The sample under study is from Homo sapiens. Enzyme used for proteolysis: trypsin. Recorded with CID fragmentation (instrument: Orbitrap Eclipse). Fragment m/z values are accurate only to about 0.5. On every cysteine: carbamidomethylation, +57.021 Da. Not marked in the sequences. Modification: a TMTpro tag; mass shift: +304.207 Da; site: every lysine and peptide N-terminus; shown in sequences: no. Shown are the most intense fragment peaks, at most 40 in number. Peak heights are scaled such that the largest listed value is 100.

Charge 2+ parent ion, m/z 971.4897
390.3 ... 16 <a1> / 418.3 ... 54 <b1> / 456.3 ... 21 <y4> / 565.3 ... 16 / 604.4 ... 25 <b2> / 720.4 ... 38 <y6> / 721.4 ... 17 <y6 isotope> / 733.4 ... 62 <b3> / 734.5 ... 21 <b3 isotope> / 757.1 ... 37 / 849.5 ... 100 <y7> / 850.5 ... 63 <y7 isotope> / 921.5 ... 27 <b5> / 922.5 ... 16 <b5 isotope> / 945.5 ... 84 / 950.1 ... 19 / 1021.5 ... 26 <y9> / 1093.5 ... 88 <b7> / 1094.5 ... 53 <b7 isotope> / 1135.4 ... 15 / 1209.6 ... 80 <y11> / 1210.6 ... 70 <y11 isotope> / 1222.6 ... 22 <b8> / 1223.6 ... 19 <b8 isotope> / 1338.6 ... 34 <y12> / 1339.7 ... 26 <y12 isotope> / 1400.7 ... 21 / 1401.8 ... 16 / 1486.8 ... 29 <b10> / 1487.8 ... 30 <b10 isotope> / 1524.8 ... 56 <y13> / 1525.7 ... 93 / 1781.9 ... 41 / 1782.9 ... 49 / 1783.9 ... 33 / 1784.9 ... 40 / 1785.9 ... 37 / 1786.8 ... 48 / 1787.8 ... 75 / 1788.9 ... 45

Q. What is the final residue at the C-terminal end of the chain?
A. R, that is, arginine.

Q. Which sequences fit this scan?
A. LWEGMGDETYPLAR
Probability correct: 0.99

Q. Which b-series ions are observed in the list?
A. b1, b2, b3, b5, b7, b8 and b10.

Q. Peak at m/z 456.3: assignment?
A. The identity of the m/z 456.3 peak is y4: the last 4 residues (PLAR), charge 1+.